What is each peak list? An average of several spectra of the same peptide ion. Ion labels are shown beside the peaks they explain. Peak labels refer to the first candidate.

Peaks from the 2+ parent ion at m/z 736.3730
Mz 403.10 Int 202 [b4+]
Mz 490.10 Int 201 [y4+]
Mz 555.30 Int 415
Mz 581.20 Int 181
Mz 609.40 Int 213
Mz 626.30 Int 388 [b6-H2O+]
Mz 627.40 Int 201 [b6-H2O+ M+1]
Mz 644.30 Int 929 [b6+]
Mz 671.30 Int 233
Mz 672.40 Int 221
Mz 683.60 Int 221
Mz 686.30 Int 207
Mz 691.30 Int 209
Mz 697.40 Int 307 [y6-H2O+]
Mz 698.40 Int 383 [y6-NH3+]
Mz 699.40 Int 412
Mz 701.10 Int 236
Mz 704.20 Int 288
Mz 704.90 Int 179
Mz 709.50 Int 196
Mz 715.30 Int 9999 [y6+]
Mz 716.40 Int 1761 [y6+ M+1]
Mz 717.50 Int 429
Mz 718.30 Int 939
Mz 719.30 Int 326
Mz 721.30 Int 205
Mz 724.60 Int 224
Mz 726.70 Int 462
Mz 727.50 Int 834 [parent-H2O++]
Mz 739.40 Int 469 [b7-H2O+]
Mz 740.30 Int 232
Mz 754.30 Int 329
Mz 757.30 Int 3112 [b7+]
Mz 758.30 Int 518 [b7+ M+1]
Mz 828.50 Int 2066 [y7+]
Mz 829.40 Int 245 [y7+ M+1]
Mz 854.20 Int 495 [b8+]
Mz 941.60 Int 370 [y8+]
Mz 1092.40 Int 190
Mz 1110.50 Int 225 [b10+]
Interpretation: ASEDQIIPQQTNK
Posterior probability: 99%
Alternative assignments: none
Explained intensity: 78%
Bonds covered: 7 of 12

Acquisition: This sample is of Schizosaccharomyces pombe origin. Ions fragmented via CID. Fragment masses are of low resolution, good to about 0.5 m/z.